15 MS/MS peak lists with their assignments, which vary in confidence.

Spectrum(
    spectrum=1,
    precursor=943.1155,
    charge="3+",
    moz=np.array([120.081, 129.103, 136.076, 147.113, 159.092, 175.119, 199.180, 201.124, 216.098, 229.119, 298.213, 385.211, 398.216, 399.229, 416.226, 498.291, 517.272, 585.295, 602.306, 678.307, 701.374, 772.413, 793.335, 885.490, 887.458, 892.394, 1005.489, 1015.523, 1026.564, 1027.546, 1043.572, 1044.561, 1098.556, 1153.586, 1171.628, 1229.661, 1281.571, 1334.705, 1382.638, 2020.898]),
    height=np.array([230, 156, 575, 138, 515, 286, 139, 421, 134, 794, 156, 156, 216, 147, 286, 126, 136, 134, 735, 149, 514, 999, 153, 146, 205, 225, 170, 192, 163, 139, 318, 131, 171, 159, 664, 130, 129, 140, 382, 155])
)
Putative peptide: not identified
Measured neutral mass: 2826.325 Da

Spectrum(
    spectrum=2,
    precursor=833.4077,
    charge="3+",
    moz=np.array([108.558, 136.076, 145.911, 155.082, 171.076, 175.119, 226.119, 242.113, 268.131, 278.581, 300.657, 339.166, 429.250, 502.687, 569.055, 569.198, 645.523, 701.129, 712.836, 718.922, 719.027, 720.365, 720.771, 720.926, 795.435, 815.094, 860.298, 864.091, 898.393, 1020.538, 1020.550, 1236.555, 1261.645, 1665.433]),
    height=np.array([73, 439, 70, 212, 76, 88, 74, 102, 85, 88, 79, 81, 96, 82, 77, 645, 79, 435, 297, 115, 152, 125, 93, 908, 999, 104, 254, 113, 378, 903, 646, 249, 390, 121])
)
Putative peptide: none found
Measured neutral mass: 2497.201 Da

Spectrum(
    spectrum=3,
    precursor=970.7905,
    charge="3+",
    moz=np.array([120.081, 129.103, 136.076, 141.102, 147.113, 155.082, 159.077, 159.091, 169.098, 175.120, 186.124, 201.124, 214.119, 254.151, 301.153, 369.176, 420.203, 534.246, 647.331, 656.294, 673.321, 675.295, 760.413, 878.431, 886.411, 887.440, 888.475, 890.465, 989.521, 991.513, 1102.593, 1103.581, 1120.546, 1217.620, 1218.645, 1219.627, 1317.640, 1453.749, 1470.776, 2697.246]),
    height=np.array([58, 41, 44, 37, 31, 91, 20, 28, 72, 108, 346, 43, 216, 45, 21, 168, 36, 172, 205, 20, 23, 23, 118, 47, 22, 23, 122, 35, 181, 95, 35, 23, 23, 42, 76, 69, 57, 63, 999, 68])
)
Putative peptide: unassigned
Measured neutral mass: 2909.350 Da

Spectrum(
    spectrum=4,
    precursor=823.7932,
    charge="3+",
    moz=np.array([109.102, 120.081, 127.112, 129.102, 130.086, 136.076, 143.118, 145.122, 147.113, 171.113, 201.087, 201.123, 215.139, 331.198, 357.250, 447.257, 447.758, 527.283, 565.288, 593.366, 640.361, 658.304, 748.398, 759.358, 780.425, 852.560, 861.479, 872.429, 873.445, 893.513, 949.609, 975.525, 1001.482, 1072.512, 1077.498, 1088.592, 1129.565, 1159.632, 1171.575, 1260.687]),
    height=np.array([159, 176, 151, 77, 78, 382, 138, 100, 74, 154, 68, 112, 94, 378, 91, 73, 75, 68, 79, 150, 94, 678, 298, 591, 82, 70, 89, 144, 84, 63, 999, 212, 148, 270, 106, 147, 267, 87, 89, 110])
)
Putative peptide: no confident match
Measured neutral mass: 2468.358 Da

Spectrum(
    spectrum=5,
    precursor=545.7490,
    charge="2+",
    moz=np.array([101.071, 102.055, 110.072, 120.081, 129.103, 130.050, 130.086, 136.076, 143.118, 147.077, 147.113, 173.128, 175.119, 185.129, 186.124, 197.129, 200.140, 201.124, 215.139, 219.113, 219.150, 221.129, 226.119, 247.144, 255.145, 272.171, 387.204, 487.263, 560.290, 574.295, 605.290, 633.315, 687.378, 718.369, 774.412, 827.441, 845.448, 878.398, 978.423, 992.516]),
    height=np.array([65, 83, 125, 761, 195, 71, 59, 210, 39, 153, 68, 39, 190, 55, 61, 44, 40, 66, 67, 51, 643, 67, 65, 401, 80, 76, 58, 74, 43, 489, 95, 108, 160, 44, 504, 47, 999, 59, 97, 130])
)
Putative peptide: not identified
Measured neutral mass: 1089.483 Da

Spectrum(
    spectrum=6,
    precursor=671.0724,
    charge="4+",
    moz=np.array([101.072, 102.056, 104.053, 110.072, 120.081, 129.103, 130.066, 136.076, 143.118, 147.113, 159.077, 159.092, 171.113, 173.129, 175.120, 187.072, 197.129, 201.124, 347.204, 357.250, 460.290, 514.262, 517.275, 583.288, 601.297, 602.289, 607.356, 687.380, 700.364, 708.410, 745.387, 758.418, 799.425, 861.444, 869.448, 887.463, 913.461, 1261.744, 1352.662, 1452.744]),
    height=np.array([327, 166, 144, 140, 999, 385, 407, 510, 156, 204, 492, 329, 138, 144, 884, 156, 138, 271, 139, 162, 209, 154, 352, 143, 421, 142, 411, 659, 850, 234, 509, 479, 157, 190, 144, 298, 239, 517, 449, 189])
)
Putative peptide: no confident match
Measured neutral mass: 2680.260 Da

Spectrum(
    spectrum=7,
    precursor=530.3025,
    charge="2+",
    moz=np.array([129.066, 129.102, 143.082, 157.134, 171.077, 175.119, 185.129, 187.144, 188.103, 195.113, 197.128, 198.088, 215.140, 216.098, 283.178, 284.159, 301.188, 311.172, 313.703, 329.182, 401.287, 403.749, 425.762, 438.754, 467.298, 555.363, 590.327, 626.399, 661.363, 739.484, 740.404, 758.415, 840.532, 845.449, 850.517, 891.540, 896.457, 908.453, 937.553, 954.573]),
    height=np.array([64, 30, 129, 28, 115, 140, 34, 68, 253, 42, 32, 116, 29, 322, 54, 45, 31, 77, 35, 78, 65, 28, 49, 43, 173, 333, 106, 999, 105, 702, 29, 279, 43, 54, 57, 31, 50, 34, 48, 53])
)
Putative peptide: no confident match
Measured neutral mass: 1058.590 Da

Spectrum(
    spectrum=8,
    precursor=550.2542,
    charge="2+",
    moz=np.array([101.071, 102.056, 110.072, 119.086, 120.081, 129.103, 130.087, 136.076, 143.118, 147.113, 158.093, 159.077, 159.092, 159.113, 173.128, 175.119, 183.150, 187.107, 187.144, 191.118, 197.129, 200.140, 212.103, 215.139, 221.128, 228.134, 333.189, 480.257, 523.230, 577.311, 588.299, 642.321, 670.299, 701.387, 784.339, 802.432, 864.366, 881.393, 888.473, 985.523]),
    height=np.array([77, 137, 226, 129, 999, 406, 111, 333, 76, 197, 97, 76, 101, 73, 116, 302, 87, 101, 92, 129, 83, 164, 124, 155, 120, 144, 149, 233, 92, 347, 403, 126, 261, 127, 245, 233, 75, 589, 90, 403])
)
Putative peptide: AFPNFSC[+57.0215]TR - very likely
Calculated monoisotopic mass: 1098.4917 Da; Error: +2.0 ppm; Intensity explained: 35%; Cleavages seen: 5 of 8; Measured neutral mass: 1098.494 Da
Peak annotations:
175.119 y1
523.230 y4
670.299 y5
784.339 y6
881.393 y7
158.093 y1-NH3
864.366 y7-NH3
191.118 a2
120.081 immonium F

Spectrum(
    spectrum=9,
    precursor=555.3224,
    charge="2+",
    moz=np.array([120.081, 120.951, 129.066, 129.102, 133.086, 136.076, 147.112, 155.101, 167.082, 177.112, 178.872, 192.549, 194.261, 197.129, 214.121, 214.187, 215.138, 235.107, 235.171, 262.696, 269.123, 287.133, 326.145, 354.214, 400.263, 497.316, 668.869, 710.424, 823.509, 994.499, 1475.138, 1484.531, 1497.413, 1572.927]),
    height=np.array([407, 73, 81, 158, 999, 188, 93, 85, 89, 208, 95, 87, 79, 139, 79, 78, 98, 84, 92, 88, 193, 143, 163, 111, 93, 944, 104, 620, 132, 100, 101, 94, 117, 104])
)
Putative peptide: none found
Measured neutral mass: 1108.630 Da

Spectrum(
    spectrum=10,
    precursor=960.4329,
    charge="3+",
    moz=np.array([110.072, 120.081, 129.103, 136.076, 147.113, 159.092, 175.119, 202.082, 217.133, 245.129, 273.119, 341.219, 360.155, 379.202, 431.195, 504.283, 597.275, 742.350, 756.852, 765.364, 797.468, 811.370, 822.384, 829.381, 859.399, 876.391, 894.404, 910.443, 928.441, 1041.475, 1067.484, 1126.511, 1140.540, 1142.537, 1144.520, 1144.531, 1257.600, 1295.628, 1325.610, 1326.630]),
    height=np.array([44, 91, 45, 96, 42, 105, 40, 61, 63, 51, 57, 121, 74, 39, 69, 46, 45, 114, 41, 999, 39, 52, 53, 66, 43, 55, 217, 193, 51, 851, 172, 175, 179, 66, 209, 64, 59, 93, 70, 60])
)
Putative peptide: not identified
Measured neutral mass: 2878.277 Da

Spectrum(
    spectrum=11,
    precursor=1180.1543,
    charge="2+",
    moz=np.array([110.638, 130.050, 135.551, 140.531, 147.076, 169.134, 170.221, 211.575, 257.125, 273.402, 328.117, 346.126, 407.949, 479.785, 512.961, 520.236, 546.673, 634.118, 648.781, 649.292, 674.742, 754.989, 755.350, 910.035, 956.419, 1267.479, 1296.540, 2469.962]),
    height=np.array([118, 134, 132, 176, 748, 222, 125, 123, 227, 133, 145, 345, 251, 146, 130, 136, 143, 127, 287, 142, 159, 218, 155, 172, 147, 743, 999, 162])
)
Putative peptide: none found
Measured neutral mass: 2358.294 Da

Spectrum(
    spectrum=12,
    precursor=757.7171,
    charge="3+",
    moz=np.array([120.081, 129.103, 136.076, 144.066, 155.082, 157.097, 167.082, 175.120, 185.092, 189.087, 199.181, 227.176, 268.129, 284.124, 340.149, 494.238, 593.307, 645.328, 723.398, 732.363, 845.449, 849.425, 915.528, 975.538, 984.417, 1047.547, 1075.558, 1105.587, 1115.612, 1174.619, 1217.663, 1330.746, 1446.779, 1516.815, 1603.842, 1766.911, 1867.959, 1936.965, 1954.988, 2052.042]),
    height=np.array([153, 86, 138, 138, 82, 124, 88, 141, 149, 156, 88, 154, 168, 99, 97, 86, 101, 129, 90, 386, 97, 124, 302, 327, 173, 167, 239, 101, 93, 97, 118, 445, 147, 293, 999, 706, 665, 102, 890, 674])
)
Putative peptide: no reliable match
Measured neutral mass: 2270.129 Da

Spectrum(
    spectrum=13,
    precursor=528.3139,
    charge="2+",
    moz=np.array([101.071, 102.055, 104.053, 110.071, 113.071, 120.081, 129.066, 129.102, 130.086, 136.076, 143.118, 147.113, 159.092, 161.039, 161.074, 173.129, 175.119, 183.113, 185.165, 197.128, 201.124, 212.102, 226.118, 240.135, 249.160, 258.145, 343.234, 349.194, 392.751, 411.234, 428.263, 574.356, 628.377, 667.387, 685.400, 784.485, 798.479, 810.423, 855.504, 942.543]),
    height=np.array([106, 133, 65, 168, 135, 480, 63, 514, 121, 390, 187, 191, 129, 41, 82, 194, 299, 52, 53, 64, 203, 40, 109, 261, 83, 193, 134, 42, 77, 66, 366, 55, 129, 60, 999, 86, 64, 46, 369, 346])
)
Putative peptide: no confident match
Measured neutral mass: 1054.613 Da

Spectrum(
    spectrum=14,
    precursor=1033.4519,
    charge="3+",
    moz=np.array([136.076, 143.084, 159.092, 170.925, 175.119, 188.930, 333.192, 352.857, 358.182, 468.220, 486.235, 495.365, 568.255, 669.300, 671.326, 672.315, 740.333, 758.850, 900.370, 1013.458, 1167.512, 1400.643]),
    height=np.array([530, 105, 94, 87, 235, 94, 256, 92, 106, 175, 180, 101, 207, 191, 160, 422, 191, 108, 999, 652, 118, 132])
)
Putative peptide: ELEEGSMM[+15.9949]DLIQGSYGTDLLC[+57.0215]ATMFDR - long shot / ELEEGSM[+15.9949]MDLIQGSYGTDLLC[+57.0215]ATMFDR - long shot
Measured neutral mass: 3097.334 Da
Peak annotations under the best match:
175.119 y1
568.255 y4
669.300 y5
740.333 y6
900.370 y7
1013.458 y8
136.076 immonium Y

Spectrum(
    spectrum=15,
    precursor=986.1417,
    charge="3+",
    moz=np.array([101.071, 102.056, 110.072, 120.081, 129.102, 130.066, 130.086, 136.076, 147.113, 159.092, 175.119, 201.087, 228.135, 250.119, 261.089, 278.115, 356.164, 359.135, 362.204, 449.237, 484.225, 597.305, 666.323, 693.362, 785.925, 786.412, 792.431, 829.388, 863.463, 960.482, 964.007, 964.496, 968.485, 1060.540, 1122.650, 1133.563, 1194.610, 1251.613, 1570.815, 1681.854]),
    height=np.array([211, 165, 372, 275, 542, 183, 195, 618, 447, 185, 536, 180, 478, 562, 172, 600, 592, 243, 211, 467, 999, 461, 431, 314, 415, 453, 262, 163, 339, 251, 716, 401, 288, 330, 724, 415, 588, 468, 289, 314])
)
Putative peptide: QEASMTILDEVTLNC[+57.0215]GPSFAVMLSSQK - very likely
Calculated monoisotopic mass: 2955.4028 Da; Error: +0.2 ppm; Intensity explained: 25%; Cleavages seen: 7 of 26; Measured neutral mass: 2955.403 Da
Peak annotations:
147.113 y1
362.204 y3
449.237 y4
693.362 y6
792.431 y7
863.463 y8
1194.610 y11
129.102 y1-H2O
130.086 y1-NH3
101.071 a1
102.056 immonium E
120.081 immonium F

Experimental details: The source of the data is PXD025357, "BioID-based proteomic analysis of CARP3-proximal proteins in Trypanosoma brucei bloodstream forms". The sample was taken from Trypanosoma brucei. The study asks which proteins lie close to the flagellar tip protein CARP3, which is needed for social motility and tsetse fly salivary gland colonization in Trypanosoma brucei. enzyme=trypsin. Acquisition was done on Q Exactive. Fragment peaks have been charge-reduced to 1+ wherever their charge could be determined.